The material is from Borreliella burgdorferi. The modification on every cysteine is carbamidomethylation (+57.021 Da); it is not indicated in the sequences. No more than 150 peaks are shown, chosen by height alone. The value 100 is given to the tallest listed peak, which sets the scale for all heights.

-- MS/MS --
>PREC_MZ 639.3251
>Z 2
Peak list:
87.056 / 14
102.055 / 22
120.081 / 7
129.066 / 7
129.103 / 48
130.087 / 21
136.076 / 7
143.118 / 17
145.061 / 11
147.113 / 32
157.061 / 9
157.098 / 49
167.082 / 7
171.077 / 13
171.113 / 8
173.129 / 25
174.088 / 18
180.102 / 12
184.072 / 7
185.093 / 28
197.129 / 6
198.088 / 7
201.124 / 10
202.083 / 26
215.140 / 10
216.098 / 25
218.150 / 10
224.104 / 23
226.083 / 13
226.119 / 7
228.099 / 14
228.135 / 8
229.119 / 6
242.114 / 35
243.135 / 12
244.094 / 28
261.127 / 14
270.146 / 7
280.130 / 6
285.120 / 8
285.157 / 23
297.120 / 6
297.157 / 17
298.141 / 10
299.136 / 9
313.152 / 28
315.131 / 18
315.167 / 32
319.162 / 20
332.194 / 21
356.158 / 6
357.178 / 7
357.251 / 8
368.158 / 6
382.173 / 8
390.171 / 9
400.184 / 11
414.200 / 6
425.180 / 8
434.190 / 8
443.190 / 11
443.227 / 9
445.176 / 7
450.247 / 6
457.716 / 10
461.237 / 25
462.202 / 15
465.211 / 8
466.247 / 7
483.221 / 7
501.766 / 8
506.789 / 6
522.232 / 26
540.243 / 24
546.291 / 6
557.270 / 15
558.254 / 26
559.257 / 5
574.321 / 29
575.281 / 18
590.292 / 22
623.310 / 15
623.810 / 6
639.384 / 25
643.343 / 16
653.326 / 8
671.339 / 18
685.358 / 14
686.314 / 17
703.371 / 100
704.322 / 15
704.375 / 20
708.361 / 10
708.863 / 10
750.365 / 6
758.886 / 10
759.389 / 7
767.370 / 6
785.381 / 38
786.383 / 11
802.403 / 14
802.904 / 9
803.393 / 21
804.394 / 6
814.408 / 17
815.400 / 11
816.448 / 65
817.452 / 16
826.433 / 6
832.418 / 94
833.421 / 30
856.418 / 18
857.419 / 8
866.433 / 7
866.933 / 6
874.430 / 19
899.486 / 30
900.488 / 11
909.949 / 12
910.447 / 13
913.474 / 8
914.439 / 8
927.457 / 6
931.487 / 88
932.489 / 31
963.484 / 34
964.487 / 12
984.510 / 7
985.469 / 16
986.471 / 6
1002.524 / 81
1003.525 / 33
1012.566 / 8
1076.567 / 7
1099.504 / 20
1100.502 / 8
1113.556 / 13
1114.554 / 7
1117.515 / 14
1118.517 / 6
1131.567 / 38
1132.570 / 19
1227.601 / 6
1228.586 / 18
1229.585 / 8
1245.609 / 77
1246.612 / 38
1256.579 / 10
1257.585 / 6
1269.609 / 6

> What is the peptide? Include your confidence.
NSLM[Oxidation]LEIENAK (firm)

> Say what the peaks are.
y1 +K	147.11
y2 +A	218.15
y3 +N	332.19
y4 +E	461.24
y5 +I	574.32
y6 +E	703.37
y7 +L	816.45
y8 +M[Oxidation]	963.48
y9 +L	1076.57
b2 +NS	202.08
b3 +L	315.17
b4 +M[Oxidation]	462.20
y1-18	129.10
y1-17	130.09
y2-17	201.12
y4-18	443.23
y6-18	685.36
y8-64	899.49
y9-64	1012.57
b2-18	184.07
b3-18	297.16
b3-17	298.14
b4-17	445.18
b6-18	686.31
a1	87.06
a2	174.09
int. ENA-18	297.12
int. ENA	315.13
int. IEN	357.18
int. M[Oxidation]LE	390.17
E immonium	102.06
y6 13C	704.38
y7 13C	817.45
y8-64 13C	900.49
y8 13C	964.49

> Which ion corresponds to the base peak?
m/z 703.371 is assigned as y6, that is, the last 6 residues (EIENAK), charge 1+.

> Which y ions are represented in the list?
y1, y2, y3, y4, y5, y6, y7, y8 and y9.